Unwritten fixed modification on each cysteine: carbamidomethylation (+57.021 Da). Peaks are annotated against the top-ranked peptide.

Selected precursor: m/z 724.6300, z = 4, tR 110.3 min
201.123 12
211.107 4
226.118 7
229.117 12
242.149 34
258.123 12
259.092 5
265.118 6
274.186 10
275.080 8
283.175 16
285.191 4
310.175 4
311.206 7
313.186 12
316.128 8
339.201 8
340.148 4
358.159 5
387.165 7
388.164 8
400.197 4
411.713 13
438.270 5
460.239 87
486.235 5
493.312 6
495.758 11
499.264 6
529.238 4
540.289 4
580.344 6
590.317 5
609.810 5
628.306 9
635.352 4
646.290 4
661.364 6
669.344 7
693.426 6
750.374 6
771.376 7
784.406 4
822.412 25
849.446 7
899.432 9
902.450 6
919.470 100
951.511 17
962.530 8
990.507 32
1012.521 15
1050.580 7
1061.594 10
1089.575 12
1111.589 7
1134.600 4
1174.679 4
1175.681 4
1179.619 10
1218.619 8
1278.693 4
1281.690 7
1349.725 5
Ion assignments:
y2: 274.19
y4: 540.29
y7: 822.41
y7(2+): 411.71
y8: 919.47
y8(2+): 460.24
y9: 990.51
y9(2+): 495.76
y10: 1089.58
y11: 1218.62
y11(2+): 609.81
y21(2+): 1134.60
b3: 242.15
b4: 313.19
b5: 499.26
b6: 628.31
y8-17: 902.45
a4: 285.19
internal-LS: 201.12
internal-EV-18: 211.11
internal-EV: 229.12
internal-AW: 258.12
internal-EE: 259.09
internal-PGK: 283.18
internal-WE: 316.13
internal-EEV-18: 340.15
internal-EEV: 358.16
internal-AWE: 387.17
internal-VAWE: 486.24
internal-PGKPL: 493.31
internal-PGKPLS: 580.34
internal-PPNAHE: 646.29
internal-PLSIEE: 669.34
Suggested sequence: AAVAWEPGKPLSIEEVEVAPPNAHEVR
P(correct): 0.90
Formula: C130H203N35O40
Precursor error: -0.6 ppm
Matched intensity: 70%
Bonds covered: 11 of 26
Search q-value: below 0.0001
Measured neutral mass: 2894.491 Da
Residues whose order the peaks leave open: A1-V3, P7-V16, P21-A23, H24-E25, V26-R27

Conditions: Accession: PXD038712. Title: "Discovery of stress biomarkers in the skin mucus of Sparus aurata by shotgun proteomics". Source organism: Sparus aurata. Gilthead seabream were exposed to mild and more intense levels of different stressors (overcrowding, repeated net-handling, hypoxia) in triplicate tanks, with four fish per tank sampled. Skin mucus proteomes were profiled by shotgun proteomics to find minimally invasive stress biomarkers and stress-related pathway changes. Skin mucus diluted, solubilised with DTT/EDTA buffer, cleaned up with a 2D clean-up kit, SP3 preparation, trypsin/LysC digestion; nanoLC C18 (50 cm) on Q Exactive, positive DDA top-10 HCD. Sample conditions: material: skin mucus; treatment: hypoxia. Digestion: trypsin. Spectra were acquired on Q Exactive.